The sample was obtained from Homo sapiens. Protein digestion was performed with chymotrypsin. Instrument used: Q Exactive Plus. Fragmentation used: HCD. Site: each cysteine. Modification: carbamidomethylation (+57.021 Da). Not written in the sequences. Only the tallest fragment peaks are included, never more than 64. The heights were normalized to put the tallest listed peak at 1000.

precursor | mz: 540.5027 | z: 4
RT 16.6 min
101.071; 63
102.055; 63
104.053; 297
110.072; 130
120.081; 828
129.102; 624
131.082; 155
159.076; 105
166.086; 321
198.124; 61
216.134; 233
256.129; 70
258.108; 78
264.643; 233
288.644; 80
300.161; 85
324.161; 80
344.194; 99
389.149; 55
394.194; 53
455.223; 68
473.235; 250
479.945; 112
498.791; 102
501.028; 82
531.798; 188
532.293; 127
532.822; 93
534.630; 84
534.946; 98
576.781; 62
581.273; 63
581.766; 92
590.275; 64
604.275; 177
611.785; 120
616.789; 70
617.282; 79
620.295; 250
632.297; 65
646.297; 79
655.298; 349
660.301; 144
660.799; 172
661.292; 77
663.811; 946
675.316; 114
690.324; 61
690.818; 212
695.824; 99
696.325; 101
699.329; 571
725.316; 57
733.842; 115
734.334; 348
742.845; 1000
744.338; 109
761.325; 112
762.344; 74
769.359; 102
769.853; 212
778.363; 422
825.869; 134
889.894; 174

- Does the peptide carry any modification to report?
  No, there is none to report.

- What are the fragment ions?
  166.086 y1
576.781 y11^2
620.295 y12^2
663.811 y13^2
699.329 y14^2
742.845 y15^2
778.363 y16^2
216.134 b2
344.194 b3
473.235 b4
604.275 b5
675.316 b6
762.344 b7
611.785 y12-17^2
655.298 y13-17^2
690.324 y14-18^2
690.818 y14-17^2
733.842 y15-18^2
734.334 y15-17^2
769.359 y16-18^2
769.853 y16-17^2
198.124 b2-18
455.223 b4-18
744.338 b7-18
131.082 int(AS-28)
159.076 int(AS)
258.108 int(QE)
389.149 int(QEM)
101.071 Q immonium
102.055 E immonium
104.053 M immonium
120.081 F immonium

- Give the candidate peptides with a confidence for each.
  SKQEMASASSSQRGRSGSGNF, firm

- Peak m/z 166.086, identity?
  The peak at m/z 166.086 is assigned to y1, which represents the last residue (F), charge 1+.

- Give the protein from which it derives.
  Heterogeneous nuclear ribonucleoprotein A1 (HNRNPA1, P09651), residues 182 to 202; number of other genes with the same peptide: 1.